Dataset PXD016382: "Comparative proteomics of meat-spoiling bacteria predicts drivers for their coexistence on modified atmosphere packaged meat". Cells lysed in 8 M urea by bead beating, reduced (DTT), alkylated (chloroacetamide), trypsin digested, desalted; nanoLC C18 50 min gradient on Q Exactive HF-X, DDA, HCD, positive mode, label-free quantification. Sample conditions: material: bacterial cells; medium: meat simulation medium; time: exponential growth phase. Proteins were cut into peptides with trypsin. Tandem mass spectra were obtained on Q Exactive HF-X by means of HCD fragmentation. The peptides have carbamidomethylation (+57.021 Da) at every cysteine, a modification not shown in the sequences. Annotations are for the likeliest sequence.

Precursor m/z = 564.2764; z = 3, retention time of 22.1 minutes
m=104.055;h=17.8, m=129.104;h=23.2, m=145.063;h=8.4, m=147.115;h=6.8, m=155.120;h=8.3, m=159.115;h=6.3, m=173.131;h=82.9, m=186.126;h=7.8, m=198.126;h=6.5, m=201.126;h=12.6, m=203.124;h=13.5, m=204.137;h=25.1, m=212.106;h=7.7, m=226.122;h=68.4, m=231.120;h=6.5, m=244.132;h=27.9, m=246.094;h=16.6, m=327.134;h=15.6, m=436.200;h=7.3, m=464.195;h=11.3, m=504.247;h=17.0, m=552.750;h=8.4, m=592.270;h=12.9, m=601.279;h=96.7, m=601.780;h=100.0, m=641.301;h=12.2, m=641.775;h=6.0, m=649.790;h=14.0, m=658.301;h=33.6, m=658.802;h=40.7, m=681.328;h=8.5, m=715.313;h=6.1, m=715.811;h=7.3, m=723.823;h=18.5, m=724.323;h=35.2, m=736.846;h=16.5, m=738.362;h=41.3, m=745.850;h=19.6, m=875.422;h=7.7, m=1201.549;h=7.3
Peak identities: 129.104 -> y1-H2O+, 147.115 -> y1+, 173.131 -> a2+, 201.126 -> b2+, 592.270 -> b11-H2O++, 601.279 -> b11++, 601.780 -> b11++ isotope, 681.328 -> y12++, 736.846 -> y13-H2O++, 745.850 -> y13++, 1201.549 -> b11+
Match: SIEGKEQDNAEQNTK (highly likely, 90%)
Calculated mass: 1689.7806 Da
Error: +15.8 ppm
Matched intensity: 43%
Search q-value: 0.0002
From protein: DUF4430 domain-containing protein (RAK27_03990, A0AAW9JWC7)
Protein's organism: Carnobacterium maltaromaticum
Neutral mass: 1689.807 Da
Probable second peptide in the scan: GSVMNPNDHPHGGGEGK (3+, m/z 563.93): 145.063 -> b2+, 204.137 -> y2+, 244.132 -> b3+, 504.247 -> y6+, 738.362 -> y8+, 875.422 -> y9+